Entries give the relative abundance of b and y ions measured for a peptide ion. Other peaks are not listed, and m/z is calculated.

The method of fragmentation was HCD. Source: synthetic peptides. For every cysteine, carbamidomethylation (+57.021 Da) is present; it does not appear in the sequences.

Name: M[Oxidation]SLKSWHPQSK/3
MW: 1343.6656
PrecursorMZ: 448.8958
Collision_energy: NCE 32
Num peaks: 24
147.113 6 y1
230.132 21 y4^2
234.145 17 y2
235.075 9 b2
298.661 7 y5^2
348.159 6 b3
362.203 7 y3
375.186 5 b6^2
391.701 1 y6^2
435.217 13 y7^2
443.716 3 b7^2
459.256 100 y4
476.254 1 b4
492.242 1 b8^2
499.264 17 y8^2
555.806 8 y9^2
563.286 2 b5
596.315 12 y5
599.322 7 y10^2
749.365 7 b6
782.394 5 y6
869.426 15 y7
886.424 3 b7
997.521 2 y8

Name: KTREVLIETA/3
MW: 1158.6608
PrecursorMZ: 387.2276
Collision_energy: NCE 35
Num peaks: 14
191.103 69 y2
258.150 4 b4^2
307.685 16 b5^2
364.227 100 b6^2
386.251 3 b3
420.769 48 b7^2
485.290 12 b8^2
515.294 8 b4
516.290 2 y9^2
535.814 1 b9^2
614.362 21 b5
727.446 74 b6
840.530 17 b7
969.573 10 b8

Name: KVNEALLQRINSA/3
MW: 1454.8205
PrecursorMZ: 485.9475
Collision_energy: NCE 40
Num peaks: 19
177.087 44 y2
228.171 8 b2
236.132 3 b4^2
271.650 2 b5^2
291.130 4 y3
342.214 13 b3
404.214 1 y4
471.256 48 b4
526.814 18 b9^2
542.293 68 b5
560.315 32 y5
583.356 4 b10^2
640.378 7 b11^2
655.377 44 b6
688.374 100 y6
768.461 4 b7
801.458 55 y7
896.520 6 b8
914.542 8 y8

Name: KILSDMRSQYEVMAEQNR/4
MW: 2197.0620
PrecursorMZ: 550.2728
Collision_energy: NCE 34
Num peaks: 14
175.119 75 y1
242.186 19 b2
355.270 12 b3
374.674 6 y6^2
417.220 30 y3
466.255 7 b8^2
530.284 26 b9^2
546.263 55 y4
611.816 27 b10^2
617.300 100 y5
676.337 58 b11^2
725.872 32 b12^2
748.341 39 y6
847.409 17 y7

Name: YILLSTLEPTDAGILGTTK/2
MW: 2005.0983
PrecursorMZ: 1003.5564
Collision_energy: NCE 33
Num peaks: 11
147.113 18 y1
277.155 97 b2
390.239 57 b3
406.230 23 y4
519.314 17 y5
760.456 33 y8
1073.584 100 y11
1202.626 52 y12
1315.710 20 y13
1416.758 27 y14
1503.790 21 y15

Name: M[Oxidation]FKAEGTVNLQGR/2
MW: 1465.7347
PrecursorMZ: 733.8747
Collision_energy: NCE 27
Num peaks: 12
175.119 21 y1
295.111 19 b2
360.199 11 y3
423.206 14 b3
494.243 19 b4
586.823 49 y11^2
587.326 36 y5
623.286 18 b5
844.464 48 y8
973.506 51 y9
1044.543 100 y10
1172.638 14 y11

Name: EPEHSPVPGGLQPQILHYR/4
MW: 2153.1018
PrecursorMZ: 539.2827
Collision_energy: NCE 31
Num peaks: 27
175.119 6 y1
238.124 3 y3^2
294.666 4 y4^2
338.182 10 y2
339.148 4 b6^2
351.208 1 y5^2
388.682 1 b7^2
415.238 1 y6^2
460.258 56 y12^3
463.764 31 y7^2
475.241 18 y3
493.204 4 b4
527.793 2 y8^2
580.236 11 b5
588.325 30 y4
612.846 5 y10^2
641.357 14 y11^2
677.289 2 b6
689.883 71 y12^2
701.409 21 y5
776.357 13 b7
829.468 7 y6
926.521 100 y7
987.453 1 b10
1054.579 10 y8
1224.685 1 y10
1281.706 2 y11

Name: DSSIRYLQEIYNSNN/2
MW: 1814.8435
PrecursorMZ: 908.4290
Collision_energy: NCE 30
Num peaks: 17
133.061 22 y1
203.066 10 b2
247.104 20 y2
334.136 24 y3
448.179 12 y4
482.248 7 b8^2
546.770 15 b9^2
559.283 16 b5
611.242 13 y5
722.347 10 b6
785.381 6 b13^2
835.431 33 b7
963.489 46 b8
1092.532 100 b9
1205.616 99 b10
1368.679 43 b11
1482.722 26 b12

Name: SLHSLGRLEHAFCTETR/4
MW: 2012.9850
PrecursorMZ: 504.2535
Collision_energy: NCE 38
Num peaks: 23
175.119 44 y1
201.123 19 b2
251.145 8 b7^3
276.167 100 y2
333.647 3 y5^2
338.182 23 b3
377.540 3 b10^3
405.209 25 y3
425.214 4 b4
497.277 27 b9^2
506.257 65 y4
559.611 3 y14^3
565.807 25 b10^2
601.325 13 b11^2
605.297 8 y15^3
666.288 94 y5
738.854 9 y12^2
795.396 13 y13^2
813.356 39 y6
838.912 38 y14^2
884.393 20 y7
993.548 29 b9
1021.452 5 y8

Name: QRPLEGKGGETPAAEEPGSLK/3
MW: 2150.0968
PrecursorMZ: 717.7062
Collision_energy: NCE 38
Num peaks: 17
147.113 40 y1
260.197 12 y2
285.167 32 b2
347.229 8 y3
404.250 9 y4
495.304 7 b4
499.761 9 y10^2
501.303 100 y5
624.346 16 b5
630.346 6 y6
681.368 25 b6
759.388 8 y7
809.463 15 b7
830.425 13 y8
901.463 12 y9
998.515 25 y10
1052.548 7 b10

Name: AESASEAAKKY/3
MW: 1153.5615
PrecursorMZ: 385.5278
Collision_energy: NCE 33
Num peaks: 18
182.081 37 y1
201.087 86 b2
288.119 75 b3
290.676 12 y5^2
310.176 100 y2
355.198 8 y6^2
359.156 44 b4
398.714 65 y7^2
434.232 33 y8^2
438.271 48 y3
446.188 4 b5
477.748 25 y9^2
487.251 10 b10^2
509.308 43 y4
580.345 88 y5
709.388 33 y6
796.420 81 y7
867.457 10 y8

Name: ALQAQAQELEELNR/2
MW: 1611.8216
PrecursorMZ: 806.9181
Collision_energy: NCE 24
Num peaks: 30
175.119 9 y1
185.128 23 b2
289.162 30 y2
313.187 77 b3
384.224 49 b4
402.246 25 y3
512.283 31 b5
515.762 1 y8^2
531.289 37 y4
551.280 1 y9^2
583.320 33 b6
615.310 5 y10^2
650.828 6 y11^2
660.331 44 y5
711.378 11 b7
714.857 46 y12^2
771.400 7 y13^2
773.415 38 y6
840.421 13 b8
902.458 41 y7
953.505 11 b9
1030.516 68 y8
1082.548 8 b10
1101.553 100 y9
1211.590 8 b11
1229.612 54 y10
1300.649 63 y11
1324.674 3 b12
1428.708 7 y12
1438.717 1 b13

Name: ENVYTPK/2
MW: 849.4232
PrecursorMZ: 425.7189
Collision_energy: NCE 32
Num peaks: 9
147.113 18 y1
244.093 13 b2
244.166 100 y2
304.176 1 y5^2
343.161 1 b3
345.213 57 y3
508.277 26 y4
607.345 16 y5
721.388 4 y6